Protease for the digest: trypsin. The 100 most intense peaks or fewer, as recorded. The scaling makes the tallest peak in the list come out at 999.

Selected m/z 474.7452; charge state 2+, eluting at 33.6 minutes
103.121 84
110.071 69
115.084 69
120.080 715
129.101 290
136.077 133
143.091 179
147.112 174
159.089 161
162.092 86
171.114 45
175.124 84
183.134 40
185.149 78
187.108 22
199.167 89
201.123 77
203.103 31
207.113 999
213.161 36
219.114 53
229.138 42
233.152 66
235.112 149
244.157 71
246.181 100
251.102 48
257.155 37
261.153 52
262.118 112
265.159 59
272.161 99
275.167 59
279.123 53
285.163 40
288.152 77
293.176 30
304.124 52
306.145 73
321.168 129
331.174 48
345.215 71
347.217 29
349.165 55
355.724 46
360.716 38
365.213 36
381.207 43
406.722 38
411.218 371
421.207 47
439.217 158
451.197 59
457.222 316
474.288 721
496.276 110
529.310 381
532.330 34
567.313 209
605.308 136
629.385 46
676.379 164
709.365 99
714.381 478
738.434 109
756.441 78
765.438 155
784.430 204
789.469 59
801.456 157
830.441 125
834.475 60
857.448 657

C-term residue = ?
Residue: lysine (K).

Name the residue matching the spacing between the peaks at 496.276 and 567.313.
That is a gap of 71.037, so it matches alanine (A) (residue mass 71.037).

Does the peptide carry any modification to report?
None to report.

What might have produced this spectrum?
SFFASYVK
Chance of being right: 98%

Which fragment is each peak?
  207.113 a2
  120.080 F immonium
  714.381 y6
  129.101 y1-H2O
  567.313 y5
  147.112 y1
  136.077 Y immonium
  496.276 y4
  246.181 y2
  306.145 FAS internal
  421.207 ASYV internal

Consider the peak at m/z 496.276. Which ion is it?
The ion y4 gives the peak at m/z 496.276; it corresponds to the last 4 residues (SYVK), charge 1+.

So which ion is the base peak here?
The signal at m/z 207.113 is annotated a2: the first 2 residues (SF), charge 1+, minus CO.